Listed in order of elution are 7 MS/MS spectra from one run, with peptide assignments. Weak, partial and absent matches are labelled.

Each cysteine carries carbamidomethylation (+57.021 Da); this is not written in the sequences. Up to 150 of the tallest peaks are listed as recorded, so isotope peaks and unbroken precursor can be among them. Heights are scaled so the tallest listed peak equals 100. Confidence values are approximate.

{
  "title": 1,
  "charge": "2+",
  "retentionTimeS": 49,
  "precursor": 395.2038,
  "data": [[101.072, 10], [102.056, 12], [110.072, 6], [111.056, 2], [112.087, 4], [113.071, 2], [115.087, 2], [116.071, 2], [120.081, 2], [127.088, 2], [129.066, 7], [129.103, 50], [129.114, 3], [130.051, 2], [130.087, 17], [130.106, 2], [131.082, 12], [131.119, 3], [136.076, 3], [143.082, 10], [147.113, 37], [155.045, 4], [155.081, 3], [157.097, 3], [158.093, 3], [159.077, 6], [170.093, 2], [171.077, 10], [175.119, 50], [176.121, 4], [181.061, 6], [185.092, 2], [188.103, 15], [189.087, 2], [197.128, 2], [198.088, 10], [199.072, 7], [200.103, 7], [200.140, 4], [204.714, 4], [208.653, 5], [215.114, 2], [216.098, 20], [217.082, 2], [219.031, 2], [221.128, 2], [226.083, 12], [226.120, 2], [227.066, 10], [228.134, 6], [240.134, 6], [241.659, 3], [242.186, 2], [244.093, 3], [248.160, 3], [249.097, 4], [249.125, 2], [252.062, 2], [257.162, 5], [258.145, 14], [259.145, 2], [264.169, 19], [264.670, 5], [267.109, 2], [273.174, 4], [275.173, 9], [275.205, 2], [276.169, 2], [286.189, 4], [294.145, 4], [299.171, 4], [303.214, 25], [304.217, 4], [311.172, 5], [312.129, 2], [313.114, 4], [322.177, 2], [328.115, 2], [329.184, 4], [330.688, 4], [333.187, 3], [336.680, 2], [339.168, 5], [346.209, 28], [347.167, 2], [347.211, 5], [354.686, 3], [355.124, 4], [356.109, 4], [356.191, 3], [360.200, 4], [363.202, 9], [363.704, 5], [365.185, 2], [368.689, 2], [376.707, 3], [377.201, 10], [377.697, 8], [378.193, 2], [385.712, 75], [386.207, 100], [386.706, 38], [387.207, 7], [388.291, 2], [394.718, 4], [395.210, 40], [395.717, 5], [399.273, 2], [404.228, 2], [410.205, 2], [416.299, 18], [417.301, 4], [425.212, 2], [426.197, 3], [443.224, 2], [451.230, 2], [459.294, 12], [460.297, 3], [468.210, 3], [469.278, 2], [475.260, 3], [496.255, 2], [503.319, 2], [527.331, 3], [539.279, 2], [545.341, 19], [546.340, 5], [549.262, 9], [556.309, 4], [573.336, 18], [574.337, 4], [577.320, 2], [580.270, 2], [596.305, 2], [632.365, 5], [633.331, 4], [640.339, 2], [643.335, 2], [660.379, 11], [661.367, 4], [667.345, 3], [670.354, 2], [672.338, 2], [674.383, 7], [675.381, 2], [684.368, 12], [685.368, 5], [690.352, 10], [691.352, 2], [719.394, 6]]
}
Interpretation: not identified

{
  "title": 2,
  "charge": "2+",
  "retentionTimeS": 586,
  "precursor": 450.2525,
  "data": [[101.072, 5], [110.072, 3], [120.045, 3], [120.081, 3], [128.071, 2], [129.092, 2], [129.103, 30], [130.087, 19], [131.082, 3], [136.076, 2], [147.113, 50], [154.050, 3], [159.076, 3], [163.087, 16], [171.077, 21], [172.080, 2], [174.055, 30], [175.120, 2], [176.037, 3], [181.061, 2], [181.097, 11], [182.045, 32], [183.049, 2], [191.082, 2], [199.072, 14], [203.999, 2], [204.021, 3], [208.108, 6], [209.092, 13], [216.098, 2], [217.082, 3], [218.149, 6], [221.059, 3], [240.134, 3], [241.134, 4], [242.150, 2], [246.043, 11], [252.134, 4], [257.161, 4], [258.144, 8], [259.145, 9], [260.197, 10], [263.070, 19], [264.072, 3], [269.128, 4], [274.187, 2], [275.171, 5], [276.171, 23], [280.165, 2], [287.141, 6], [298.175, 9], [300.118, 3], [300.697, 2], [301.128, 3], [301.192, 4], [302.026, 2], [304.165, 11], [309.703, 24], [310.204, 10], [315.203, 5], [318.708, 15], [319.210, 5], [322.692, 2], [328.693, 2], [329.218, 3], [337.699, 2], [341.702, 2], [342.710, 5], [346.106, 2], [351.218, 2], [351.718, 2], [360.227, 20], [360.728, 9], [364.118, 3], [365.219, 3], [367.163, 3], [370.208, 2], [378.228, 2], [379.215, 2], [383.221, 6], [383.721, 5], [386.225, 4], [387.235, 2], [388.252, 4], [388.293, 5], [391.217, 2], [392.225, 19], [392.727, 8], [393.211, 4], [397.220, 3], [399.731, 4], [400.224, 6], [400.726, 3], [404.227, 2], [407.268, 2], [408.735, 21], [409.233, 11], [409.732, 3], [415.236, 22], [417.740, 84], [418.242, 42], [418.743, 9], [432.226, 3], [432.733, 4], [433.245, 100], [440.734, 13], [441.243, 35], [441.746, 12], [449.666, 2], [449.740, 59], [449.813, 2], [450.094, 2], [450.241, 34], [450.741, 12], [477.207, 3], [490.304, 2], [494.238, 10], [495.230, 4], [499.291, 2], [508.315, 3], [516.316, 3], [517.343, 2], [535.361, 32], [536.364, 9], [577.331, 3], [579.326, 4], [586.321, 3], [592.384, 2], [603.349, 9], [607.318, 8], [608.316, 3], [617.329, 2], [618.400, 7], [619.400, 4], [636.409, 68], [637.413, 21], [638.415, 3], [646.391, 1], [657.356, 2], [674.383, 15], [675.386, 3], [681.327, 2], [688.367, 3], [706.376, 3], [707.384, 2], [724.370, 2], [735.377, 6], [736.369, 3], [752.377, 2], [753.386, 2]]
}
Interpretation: QPASQLQK
Chance of being right: 99%
Annotated peaks: a1 = 101.072; y1-H2O = 129.103; y1-NH3 = 130.087; y1 = 147.113; b2-H2O = 208.108; b2-NH3 = 209.092; y2-H2O = 257.161; y2-NH3 = 258.144; y2 = 275.171; y6-H2O++ = 328.693; y6++ = 337.699; b4-NH3 = 367.163; int. QLQ = 370.208; y7++ = 386.225; y3 = 388.252; p-H2O++ = 441.243; p-H2O++ M+1 = 441.746; b5-H2O = 494.238; b5-NH3 = 495.230; y4-NH3 = 499.291; y4 = 516.316; y5-NH3 = 586.321; y5 = 603.349; b6-H2O = 607.318; b6-H2O M+1 = 608.316; y6-NH3 = 657.356; y6 = 674.383; y6 M+1 = 675.386; b7-H2O = 735.377; b7-NH3 = 736.369; b7 = 753.386

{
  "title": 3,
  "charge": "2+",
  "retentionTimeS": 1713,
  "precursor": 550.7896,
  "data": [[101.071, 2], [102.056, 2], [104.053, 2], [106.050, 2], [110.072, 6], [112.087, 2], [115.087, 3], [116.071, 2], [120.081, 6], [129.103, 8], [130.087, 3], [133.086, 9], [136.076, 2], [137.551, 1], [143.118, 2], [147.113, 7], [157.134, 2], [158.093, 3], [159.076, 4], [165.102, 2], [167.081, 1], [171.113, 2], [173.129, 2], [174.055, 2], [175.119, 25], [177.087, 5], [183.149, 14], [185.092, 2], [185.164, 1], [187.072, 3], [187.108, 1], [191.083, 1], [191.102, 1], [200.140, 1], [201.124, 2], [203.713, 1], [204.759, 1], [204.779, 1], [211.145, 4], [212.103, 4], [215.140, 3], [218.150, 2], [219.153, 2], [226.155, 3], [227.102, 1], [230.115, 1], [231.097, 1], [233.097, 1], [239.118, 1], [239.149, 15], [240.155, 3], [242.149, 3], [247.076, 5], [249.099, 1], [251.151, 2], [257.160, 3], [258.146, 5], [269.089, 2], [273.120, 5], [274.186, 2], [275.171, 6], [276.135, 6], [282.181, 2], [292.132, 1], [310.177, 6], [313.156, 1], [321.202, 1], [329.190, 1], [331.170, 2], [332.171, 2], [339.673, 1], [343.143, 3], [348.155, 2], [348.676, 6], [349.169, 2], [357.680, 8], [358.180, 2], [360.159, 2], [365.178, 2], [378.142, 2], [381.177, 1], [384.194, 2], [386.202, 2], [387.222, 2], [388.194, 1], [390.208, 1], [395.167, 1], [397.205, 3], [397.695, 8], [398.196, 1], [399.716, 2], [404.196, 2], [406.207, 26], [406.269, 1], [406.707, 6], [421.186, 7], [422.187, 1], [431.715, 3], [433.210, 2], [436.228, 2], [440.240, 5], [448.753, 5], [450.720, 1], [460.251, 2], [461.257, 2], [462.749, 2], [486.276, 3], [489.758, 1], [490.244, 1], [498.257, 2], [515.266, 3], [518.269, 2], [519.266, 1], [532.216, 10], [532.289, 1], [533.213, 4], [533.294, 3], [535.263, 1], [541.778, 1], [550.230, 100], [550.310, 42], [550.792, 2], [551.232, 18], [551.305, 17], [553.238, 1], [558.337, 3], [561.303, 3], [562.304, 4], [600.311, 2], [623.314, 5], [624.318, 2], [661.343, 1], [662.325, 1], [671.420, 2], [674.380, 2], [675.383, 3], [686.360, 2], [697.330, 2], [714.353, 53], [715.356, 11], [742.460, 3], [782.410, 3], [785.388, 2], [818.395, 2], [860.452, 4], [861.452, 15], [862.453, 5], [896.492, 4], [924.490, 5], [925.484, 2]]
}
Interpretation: none found

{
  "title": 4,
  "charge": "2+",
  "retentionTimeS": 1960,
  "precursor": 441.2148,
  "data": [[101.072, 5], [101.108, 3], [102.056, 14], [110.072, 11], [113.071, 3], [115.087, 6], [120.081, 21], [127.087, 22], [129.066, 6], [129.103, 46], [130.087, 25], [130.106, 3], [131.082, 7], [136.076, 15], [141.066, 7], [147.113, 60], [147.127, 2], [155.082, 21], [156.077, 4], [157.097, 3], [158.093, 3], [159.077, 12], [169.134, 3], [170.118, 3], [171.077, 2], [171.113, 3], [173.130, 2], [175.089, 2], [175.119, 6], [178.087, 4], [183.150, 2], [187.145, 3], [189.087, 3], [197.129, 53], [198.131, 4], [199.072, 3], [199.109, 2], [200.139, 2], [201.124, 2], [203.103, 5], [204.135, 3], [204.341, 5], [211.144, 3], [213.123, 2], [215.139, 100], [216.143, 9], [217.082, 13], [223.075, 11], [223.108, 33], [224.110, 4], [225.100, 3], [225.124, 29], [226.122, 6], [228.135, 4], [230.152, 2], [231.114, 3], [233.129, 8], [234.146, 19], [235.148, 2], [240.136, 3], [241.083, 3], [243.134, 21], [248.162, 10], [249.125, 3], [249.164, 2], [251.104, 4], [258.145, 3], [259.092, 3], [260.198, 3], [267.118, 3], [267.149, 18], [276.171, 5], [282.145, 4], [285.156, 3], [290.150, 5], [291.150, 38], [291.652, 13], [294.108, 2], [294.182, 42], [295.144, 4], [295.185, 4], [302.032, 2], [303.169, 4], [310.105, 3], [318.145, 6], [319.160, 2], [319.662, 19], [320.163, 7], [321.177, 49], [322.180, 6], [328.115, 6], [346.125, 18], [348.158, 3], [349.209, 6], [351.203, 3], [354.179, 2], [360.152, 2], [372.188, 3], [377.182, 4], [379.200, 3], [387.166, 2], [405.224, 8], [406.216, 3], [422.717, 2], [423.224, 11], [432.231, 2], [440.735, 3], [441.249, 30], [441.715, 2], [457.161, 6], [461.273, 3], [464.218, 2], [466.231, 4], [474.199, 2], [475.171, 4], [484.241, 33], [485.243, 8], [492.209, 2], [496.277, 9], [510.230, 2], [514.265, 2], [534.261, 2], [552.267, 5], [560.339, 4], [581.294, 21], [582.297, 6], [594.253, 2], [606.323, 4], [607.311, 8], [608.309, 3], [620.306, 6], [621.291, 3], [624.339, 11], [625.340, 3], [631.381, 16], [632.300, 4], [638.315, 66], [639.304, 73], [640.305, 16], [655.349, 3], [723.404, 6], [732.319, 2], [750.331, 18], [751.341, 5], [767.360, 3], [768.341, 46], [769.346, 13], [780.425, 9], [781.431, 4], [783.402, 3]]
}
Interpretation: IESEEFK
Chance of being right: 95%
Annotated peaks: imm. K = 101.108; imm. E = 102.056; imm. F = 120.081; y1-H2O = 129.103; y1-NH3 = 130.087; y1-H2O M+1 = 130.106; y1 = 147.113; a2 = 215.139; a2 M+1 = 216.143; b2-H2O = 225.124; b2 = 243.134; y2-H2O = 276.171; y2 = 294.182; y2 M+1 = 295.185; int. ESE-H2O = 328.115; int. ESE = 346.125; y3 = 423.224; int. ESEE = 475.171; y4-H2O = 534.261; y4 = 552.267; y5-H2O = 621.291; y5 = 639.304; y5 M+1 = 640.305; y6-H2O = 750.331; y6-H2O M+1 = 751.341; y6 = 768.341; y6 M+1 = 769.346

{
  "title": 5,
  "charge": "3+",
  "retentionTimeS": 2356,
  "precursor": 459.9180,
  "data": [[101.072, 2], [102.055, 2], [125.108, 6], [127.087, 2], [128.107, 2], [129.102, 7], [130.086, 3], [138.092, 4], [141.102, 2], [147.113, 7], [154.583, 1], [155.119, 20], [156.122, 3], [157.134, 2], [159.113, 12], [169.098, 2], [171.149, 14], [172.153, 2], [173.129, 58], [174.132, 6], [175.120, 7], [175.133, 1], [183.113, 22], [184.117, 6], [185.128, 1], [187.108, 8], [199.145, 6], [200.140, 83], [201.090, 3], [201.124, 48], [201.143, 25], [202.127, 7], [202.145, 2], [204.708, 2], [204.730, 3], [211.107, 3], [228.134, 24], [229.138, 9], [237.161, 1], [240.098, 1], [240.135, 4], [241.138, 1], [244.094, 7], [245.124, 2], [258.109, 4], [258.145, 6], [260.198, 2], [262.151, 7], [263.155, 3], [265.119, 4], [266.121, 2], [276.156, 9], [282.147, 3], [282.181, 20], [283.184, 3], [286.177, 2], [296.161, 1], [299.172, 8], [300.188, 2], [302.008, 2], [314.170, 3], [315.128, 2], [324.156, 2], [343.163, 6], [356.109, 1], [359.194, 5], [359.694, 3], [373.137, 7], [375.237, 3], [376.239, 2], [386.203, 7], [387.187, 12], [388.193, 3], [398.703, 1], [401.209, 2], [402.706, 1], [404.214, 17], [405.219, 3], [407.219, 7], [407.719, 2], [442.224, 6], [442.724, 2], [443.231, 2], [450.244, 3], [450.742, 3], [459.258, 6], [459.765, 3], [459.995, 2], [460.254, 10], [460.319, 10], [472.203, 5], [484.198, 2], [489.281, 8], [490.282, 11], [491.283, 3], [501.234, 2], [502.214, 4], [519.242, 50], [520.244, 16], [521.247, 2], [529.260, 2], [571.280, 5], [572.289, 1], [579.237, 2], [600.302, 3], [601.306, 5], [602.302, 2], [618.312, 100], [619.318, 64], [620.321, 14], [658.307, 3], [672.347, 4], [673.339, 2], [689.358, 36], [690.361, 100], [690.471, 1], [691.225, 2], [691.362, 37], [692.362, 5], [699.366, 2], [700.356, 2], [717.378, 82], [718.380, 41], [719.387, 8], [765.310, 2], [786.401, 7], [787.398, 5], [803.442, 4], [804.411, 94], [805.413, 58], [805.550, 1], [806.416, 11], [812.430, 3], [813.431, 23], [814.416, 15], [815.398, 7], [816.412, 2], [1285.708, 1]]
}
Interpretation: unidentified
Seems to contain ions of: LSVVDQEK, 2+, precursor 459.25. Ions: y1 = 147.113; b2 = 201.124; y2 = 276.156; y3 = 404.214; y4 = 519.242; y5 = 618.312; y6 = 717.378; y7 = 804.411

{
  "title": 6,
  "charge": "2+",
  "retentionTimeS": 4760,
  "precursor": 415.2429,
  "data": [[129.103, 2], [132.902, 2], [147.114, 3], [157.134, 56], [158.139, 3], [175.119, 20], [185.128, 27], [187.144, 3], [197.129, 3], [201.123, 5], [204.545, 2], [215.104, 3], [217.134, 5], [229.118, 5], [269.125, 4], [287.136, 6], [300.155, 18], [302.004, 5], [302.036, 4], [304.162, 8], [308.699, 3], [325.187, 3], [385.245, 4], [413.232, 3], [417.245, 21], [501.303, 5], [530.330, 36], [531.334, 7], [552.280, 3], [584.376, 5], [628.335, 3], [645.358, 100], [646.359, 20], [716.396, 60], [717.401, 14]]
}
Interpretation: LADLIER
Chance of being right: 95%
Annotated peaks: a2 = 157.134; a2 M+1 = 158.139; y1 = 175.119; b2 = 185.128; int. DL-CO = 201.123; int. DL = 229.118; y2-NH3 = 287.136; b3 = 300.155; y2 = 304.162; y3 = 417.245; y4 = 530.330; y4 M+1 = 531.334; y5-NH3 = 628.335; y5 = 645.358; y5 M+1 = 646.359; y6 = 716.396; y6 M+1 = 717.401

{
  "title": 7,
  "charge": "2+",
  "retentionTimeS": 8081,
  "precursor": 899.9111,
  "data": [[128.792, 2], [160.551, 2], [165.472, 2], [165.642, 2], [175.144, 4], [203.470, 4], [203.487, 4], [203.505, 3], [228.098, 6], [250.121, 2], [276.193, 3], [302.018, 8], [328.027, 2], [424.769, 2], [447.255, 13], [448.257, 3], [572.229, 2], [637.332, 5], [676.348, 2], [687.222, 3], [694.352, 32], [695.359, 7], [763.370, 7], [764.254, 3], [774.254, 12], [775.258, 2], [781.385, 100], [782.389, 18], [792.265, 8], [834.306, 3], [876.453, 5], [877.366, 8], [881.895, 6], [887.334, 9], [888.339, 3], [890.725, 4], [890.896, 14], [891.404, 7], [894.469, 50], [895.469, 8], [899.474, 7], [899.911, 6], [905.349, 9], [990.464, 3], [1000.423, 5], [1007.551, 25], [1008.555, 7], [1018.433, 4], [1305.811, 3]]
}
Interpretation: no reliable match

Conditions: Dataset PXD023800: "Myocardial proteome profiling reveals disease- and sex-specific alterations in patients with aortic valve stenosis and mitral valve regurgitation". Source organism: Homo sapiens. Digestion was done with trypsin. Fragmentation: HCD.